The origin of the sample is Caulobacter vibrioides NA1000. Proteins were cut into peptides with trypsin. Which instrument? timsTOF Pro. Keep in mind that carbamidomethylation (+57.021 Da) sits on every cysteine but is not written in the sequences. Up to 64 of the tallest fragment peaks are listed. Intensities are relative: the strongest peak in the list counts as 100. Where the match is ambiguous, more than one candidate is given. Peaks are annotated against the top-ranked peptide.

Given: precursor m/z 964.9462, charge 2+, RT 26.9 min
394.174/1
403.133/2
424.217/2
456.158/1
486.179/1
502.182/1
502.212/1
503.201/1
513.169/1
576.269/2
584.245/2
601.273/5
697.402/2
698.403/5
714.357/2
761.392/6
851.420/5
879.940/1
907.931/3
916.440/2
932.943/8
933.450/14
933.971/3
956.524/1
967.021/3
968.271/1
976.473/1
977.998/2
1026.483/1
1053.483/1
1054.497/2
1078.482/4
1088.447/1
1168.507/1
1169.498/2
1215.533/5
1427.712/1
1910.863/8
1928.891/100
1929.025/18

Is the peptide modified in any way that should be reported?
Yes, report oxidation on M14.

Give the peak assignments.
{"761.392": "y6", "1078.482": "y9 +SDD", "1215.533": "y10 +H", "1427.712": "y12 +VI", "907.931": "y16^2+", "403.133": "b4", "502.212": "b5 +V", "601.273": "b6 +V", "714.357": "b7 +I", "851.420": "b8 +H", "1053.483": "b10 +SD", "1168.507": "b11 +D", "697.402": "y6-CH4SO", "584.245": "b6-NH3", "1928.891": "precursor"}

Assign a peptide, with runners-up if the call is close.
{"NGACVVIHSDDPIM[+15.9949]TQR": 0.99}

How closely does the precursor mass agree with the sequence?
From the calculated m/z, 964.9513, an error of -5.3 ppm follows.

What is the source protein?
Imidazolonepropionase related amidohydrolase (CCNA_02050, A0A0H3C824), residues 371 to 387.